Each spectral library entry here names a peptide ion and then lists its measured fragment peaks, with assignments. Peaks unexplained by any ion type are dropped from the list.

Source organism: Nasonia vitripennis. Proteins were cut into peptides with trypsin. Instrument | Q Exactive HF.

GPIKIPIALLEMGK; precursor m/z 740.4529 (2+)
MZ 971.558 INT 999 <y9+>
MZ 129.102 INT 612 <y1-H2O+>
MZ 509.344 INT 523 <b5+>
MZ 155.081 INT 306 <b2+>
MZ 268.165 INT 238 <b3+>
MZ 1084.641 INT 227 <y10+>
MZ 396.261 INT 212 <b4+>
MZ 491.332 INT 166 <b5-H2O+>
MZ 127.086 INT 133 <a2+>
MZ 481.349 INT 122 <a5+>
MZ 637.392 INT 116 <internal-PIALLE>
MZ 240.170 INT 112 <a3+>
MZ 1212.740 INT 108 <y11+>
MZ 335.175 INT 102 <y3+>
MZ 147.113 INT 96 <y1+>
MZ 204.134 INT 90 <y2+>
MZ 395.263 INT 85 <internal-IPIA>
MZ 242.186 INT 80 <internal-IK>
MZ 464.214 INT 78 <y4+>
MZ 577.300 INT 77 <y5+>
MZ 761.418 INT 61 <y7+>
MZ 130.086 INT 59 <y1-NH3+>
MZ 508.349 INT 53 <internal-PIALL>
MZ 690.391 INT 51 <y6+>
P(correct): 99%

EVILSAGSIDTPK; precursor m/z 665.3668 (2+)
MZ 875.443 INT 999 <y9+>
MZ 229.117 INT 891 <b2+>
MZ 201.123 INT 665 <a2+>
MZ 988.527 INT 601 <y10+>
MZ 129.102 INT 413 <y1-H2O+>
MZ 342.201 INT 385 <b3+>
MZ 717.375 INT 348 <y7+>
MZ 244.165 INT 342 <y2+>
MZ 788.412 INT 323 <y8+>
MZ 199.180 INT 246 <internal-IL-CO>
MZ 1101.616 INT 240 <y11+>
MZ 324.192 INT 210 <b3-H2O+>
MZ 147.112 INT 192 <y1+>
MZ 345.211 INT 152 <y3+>
MZ 258.142 INT 145 <internal-GSI>
MZ 227.176 INT 132 <internal-IL>
MZ 211.107 INT 130 <b2-H2O+>
MZ 852.484 INT 119 <b9-H2O+>
MZ 130.086 INT 86 <y1-NH3+>
MZ 857.435 INT 84 <y9-H2O+>
MZ 314.205 INT 81 <a3+>
MZ 460.237 INT 79 <y4+>
MZ 660.350 INT 69 <y6+>
P(correct): 99%

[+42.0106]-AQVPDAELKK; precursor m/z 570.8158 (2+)
MZ 242.113 INT 999 <b2+>
MZ 800.450 INT 797 <y7+>
MZ 129.102 INT 226 <y1-H2O+>
MZ 114.055 INT 214 <b1+>
MZ 86.097 INT 206 <Imm-L/I>
MZ 101.071 INT 186 <Imm-Q>
MZ 84.081 INT 116 <Imm-K-NH3>
MZ 400.728 INT 104 <y7++>
MZ 899.520 INT 93 <y8+>
MZ 526.251 INT 84 <internal-PDAEL>
MZ 147.112 INT 83 <y1+>
MZ 214.119 INT 81 <a2+>
MZ 588.370 INT 81 <y5+>
MZ 84.045 INT 79 <Imm-E-H2O>
MZ 413.165 INT 71 <internal-PDAE>
MZ 341.182 INT 69 <b3+>
MZ 102.055 INT 65 <Imm-E>
MZ 654.342 INT 52 <internal-PDAELK>
MZ 313.187 INT 39 <a3+>
MZ 275.207 INT 38 <y2+>
P(correct): 99%

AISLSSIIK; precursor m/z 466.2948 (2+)
MZ 86.097 INT 999 <Imm-L/I>
MZ 157.133 INT 463 <a2+>
MZ 747.460 INT 166 <y7+>
MZ 129.102 INT 112 <y1-H2O+>
MZ 185.128 INT 106 <b2+>
MZ 84.081 INT 87 <Imm-K-NH3>
MZ 147.112 INT 74 <y1+>
MZ 201.123 INT 59 <internal-IS>
MZ 173.128 INT 57 <internal-IS-CO>
MZ 547.348 INT 49 <y5+>
MZ 130.086 INT 37 <y1-NH3+>
MZ 260.197 INT 33 <y2+>
MZ 660.429 INT 24 <y6+>
P(correct): 99%